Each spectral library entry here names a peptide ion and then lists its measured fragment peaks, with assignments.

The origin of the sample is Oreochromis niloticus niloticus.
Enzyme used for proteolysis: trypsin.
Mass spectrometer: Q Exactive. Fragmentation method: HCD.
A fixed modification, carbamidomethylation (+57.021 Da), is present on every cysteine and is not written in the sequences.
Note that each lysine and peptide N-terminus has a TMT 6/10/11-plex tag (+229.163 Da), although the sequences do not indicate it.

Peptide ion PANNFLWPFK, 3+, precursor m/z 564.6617
101.071	5	?
102.055	3	?
103.055	6	?
104.053	9	?
110.071	12	?
117.058	3	?
120.081	97	imm. F
132.081	17	?
136.076	15	?
140.144	3	?
150.117	6	?
159.077	3	?
159.092	100	imm. W
170.060	13	?
173.150	3	?
175.119	14	?
176.160	3	?
183.113	3	?
186.153	3	?
187.087	3	?
217.133	7	?
230.170	40	intact tag
233.092	4	?
248.180	9	?
284.139	4	internal WP
286.151	3	?
305.163	3	?
310.702	15	y3++
313.677	4	?
318.181	8	?
329.178	4	?
343.255	3	?
346.176	6	?
348.236	3	?
374.214	5	?
376.275	51	y1
398.260	9	b2
417.249	13	?
433.297	3	?
445.244	5	?
480.313	3	?
488.316	3	?
489.361	4	?
512.303	18	b3
523.344	28	y2
547.345	4	?
560.295	4	?
598.349	6	a4
620.397	62	y3
626.346	52	b4
657.347	27	?
658.424	3	?
695.466	3	?
713.476	3	?
731.429	3	?
745.419	21	a5
762.379	6	?
773.414	35	b5
784.513	5	?
806.476	8	y4
858.506	7	a6
886.498	19	b6
917.425	4	?
1002.511	6	?
Confidence in the match: 0.99

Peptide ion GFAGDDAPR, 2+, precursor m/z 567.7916
101.072	5	?
102.056	12	?
104.054	7	?
110.072	57	?
112.087	15	imm. R-NH3
115.087	9	?
120.081	7	imm. F
136.076	11	?
140.082	7	?
143.082	4	?
158.093	11	y1-NH3
171.077	4	?
173.150	6	?
175.119	52	y1
175.157	5	?
176.160	8	?
186.154	5	?
188.160	10	?
212.140	4	?
230.171	100	intact tag
247.197	5	?
248.181	9	?
255.146	40	y2-NH3
272.172	13	y2
273.213	5	?
287.192	10	b1
292.685	9	?
309.195	6	?
313.244	5	?
326.183	5	y3-NH3
329.239	6	?
343.210	61	y3
355.679	12	?
358.229	5	?
367.231	11	?
376.277	56	?
400.276	5	?
406.266	6	a2
416.236	5	?
431.244	4	?
434.261	9	b2
447.314	8	?
458.237	21	y4
469.298	4	?
487.309	23	?
490.320	6	?
496.273	13	?
504.336	10	?
562.318	5	b4
587.373	26	?
619.363	7	?
627.313	6	?
646.335	4	?
677.347	22	b5
701.318	4	y7
710.352	4	?
728.361	7	?
792.375	44	b6
863.411	8	b7
905.413	4	?
976.448	7	?
977.450	23	?
977.554	5	?
978.581	5	?
Confidence in the match: 0.99

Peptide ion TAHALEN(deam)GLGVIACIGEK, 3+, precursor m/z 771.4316
101.071	12	?
102.055	14	imm. E
110.071	47	imm. H
120.081	49	?
133.043	8	imm. C(cam)
136.076	61	?
155.081	6	?
159.092	17	?
169.097	7	?
169.133	12	?
171.113	7	?
175.119	16	?
183.149	6	?
188.160	6	?
197.129	15	?
201.123	8	?
207.113	7	?
226.118	6	?
229.118	6	?
230.170	100	intact tag
235.108	7	?
248.180	74	?
270.160	8	b3++
289.697	13	?
305.678	11	b4++
329.238	7	?
343.253	9	?
363.230	6	?
376.276	63	y1
426.743	8	b6++
433.296	9	?
463.308	6	?
468.299	8	?
473.328	13	?
489.361	7	?
503.818	12	?
505.319	12	y2
506.813	32	?
512.766	17	b8++
513.333	6	?
545.336	25	?
554.341	12	?
556.347	17	?
562.341	20	y3
576.356	6	?
578.387	6	?
591.366	7	?
591.866	50	?
597.819	22	b10++
647.352	6	b11++
648.408	32	?
658.397	7	y4-NH3
663.389	18	?
671.391	6	?
675.419	8	y4
725.453	9	?
729.938	7	?
730.438	8	?
764.464	11	?
776.473	10	?
835.453	10	y5
906.488	11	y6
972.596	12	?
1078.581	6	?
Confidence in the match: 0.98